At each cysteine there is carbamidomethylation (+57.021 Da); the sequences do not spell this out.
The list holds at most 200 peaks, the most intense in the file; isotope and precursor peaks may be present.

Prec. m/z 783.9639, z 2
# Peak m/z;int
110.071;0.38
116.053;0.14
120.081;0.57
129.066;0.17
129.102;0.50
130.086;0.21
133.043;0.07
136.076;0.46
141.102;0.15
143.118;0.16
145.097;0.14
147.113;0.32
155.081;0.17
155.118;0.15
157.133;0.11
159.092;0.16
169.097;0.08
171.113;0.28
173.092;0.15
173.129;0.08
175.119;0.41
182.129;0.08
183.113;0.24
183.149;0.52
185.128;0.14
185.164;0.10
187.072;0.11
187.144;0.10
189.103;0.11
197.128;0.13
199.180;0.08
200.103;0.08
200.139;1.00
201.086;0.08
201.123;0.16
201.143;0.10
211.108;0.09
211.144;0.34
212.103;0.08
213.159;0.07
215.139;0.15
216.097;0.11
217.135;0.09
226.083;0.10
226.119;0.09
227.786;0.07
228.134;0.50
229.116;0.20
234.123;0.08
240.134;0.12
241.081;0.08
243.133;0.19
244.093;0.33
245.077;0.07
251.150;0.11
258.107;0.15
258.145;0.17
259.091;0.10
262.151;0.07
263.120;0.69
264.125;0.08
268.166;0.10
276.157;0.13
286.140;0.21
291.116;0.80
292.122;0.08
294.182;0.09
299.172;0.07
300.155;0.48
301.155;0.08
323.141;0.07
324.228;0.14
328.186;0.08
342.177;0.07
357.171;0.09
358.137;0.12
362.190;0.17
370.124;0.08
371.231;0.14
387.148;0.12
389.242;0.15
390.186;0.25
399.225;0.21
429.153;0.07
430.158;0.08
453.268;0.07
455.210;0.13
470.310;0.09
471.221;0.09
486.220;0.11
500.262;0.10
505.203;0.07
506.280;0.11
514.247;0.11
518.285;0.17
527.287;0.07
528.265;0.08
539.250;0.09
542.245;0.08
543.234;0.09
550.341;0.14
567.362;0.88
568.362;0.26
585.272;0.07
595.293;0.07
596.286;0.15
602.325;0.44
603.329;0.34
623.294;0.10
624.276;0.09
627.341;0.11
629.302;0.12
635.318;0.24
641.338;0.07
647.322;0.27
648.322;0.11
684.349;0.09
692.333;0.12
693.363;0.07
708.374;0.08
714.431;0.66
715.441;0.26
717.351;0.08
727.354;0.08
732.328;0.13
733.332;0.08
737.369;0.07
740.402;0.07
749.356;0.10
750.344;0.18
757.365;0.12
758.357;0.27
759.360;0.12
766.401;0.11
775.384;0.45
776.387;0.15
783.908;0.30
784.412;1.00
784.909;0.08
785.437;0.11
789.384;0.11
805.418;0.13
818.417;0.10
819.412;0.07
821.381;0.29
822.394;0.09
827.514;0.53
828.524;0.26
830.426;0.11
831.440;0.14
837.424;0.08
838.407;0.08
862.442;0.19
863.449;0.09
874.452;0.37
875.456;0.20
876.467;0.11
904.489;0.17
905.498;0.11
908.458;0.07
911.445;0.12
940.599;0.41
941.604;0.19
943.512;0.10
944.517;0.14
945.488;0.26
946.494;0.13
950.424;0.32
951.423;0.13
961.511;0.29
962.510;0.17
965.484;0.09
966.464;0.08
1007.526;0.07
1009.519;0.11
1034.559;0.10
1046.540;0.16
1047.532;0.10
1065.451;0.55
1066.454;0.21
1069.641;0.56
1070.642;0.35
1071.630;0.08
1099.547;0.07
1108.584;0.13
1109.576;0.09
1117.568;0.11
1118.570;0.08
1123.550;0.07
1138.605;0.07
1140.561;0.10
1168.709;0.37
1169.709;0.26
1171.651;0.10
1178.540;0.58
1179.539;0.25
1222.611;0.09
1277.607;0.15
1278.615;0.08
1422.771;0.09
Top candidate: LGEVVELLFPPVVR - confident
PTMs: none
Monoisotopic mass: 1565.9181 Da
Intensity explained: 22%
Bonds covered: 10 of 13
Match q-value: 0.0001
Protein: Phosphatidate phosphatase LPIN3 (Lpin3, Q99PI4)
Taxon: Mus musculus
Order not shown by the fragments: L1-G2, P11-V13
Ion assignments: 120.081 [immonium F], 143.118 [a2], 171.113 [b2], 175.119 [y1], 286.140 [GEV internal], 294.182 [PPV internal], 300.155 [b3], 328.186 [EVV internal], 371.231 [a4], 399.225 [b4], 470.310 [y4], 550.341 [y5-NH3], 567.362 [y5], 568.362 [y5 M+1], 627.341 [b6], 714.431 [y6], 715.441 [y6 M+1], 827.514 [y7], 828.524 [y7 M+1], 940.599 [y8], 941.604 [y8 M+1], 1069.641 [y9], 1070.642 [y9 M+1], 1168.709 [y10], 1169.709 [y10 M+1]

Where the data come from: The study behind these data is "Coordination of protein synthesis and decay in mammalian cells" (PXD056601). Species: Mus musculus. Digested with trypsin. Acquired on Orbitrap Exploris 480 with HCD.